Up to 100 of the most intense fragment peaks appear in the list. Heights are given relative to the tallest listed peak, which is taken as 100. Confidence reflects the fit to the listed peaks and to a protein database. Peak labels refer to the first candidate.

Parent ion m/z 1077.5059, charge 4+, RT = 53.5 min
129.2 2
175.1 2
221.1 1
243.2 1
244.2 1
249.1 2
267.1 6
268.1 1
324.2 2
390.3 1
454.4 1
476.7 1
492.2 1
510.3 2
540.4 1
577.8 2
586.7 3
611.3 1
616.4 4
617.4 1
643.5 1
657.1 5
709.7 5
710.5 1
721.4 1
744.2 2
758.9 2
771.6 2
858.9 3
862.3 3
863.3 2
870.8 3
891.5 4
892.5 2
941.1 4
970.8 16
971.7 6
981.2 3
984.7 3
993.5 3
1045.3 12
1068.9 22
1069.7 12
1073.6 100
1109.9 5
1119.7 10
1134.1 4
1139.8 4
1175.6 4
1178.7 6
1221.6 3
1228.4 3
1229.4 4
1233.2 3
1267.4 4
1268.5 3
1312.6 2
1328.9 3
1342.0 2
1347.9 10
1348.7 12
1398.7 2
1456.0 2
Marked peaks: {"616.4": "y6", "891.5": "y8 +FQ", "1175.6": "y12", "1312.6": "y13 +H", "657.1": "y13^2", "771.6": "y15^2 +TQ", "941.1": "y18^2 +PLE", "984.7": "y19^2 +S", "1109.9": "y21^2 +SY", "970.8": "y27^3", "1233.2": "y34^3", "1328.9": "y37^3 +GET", "1347.9": "y38^3 +G", "267.1": "b2 +EH", "324.2": "b3 +G", "577.8": "b11^2", "1398.7": "b13 +MI", "249.1": "b2-H2O", "1045.3": "b28^3 or b19^2", "617.4": "y6 isotope"}
ID: EHGGETQNVSDMIPLDKTHSYSPLETQHGAGVFQPESAGR (confident, 99%)
Modified residues: none; Protein's organism: Mus musculus; Neutral mass: 4305.994 Da

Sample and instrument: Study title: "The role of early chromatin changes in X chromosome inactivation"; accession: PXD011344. Sample from Mus musculus. The sample: strain: TX1072 female embryonic stem cell line or derived clone; material: embryonic stem cell nuclear extract; extract: anti-FLAG immunoprecipitation, on-bead digest. The digestion used trypsin. Mass spectrometer: Orbitrap Fusion. Fragmentation method: HCD. Fragment tolerance: 0.5 m/z.